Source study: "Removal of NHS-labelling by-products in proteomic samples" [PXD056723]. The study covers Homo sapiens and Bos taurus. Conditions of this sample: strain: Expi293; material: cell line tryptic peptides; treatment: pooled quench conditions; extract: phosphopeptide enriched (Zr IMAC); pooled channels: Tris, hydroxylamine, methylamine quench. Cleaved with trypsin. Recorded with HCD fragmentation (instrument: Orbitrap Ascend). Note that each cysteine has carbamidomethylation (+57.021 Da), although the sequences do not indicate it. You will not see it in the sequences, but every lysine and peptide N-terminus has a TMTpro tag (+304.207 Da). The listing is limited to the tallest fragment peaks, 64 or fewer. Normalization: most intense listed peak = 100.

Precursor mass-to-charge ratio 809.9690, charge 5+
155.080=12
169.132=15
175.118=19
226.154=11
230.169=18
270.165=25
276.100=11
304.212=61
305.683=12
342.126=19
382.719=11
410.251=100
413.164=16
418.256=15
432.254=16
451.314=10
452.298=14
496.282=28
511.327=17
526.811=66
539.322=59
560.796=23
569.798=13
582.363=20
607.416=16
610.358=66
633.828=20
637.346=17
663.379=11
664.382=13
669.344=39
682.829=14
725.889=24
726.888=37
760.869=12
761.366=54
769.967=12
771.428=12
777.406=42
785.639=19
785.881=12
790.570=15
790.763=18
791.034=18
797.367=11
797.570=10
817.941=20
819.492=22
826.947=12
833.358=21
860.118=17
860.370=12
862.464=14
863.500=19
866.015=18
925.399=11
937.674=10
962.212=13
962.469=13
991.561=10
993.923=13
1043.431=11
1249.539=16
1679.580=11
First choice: PHAPGVQM(ox)QAIPEDAVHEDS(ph)GDEDGEDPDKR
P(correct): 0.99
Monoisotopic mass: 4044.8294 Da; Matched intensity: 55%; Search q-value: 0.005; Neutral mass: 4044.809 Da; Cleavage: one end was not made by the enzyme; Stretches of unproven order: P1-H2, P4-G5, P12-D22, E23-D24, G25-D27, P28-D29
Peak assignments:
- 410.251: y4²⁺
- 610.358: b3
- 304.212: y2²⁺
- 539.322: b2
- 669.344: b10²⁺
- 496.282: b7²⁺
- 270.165: b2²⁺
- 725.889: b11²⁺
- 560.796: y7²⁺
- 819.492: y4
- 582.363: a3
- 633.828: b9²⁺
- 175.118: y1
- 342.126: internal PED
- 863.500: b6
- 866.015: y20³⁺
- 511.327: a2
- 607.416: y2
- 432.254: b6²⁺
- 413.164: internal PEDA
- 1249.539: y20-H3PO4²⁺
- 682.829: y9²⁺
- 569.798: b8²⁺
- 993.923: y15-H3PO4²⁺
- 155.080: internal PG
- 305.683: b3²⁺
- 382.719: b5²⁺
- 925.399: y14-H3PO4²⁺
- 276.100: internal QM(ox)
- 991.561: b7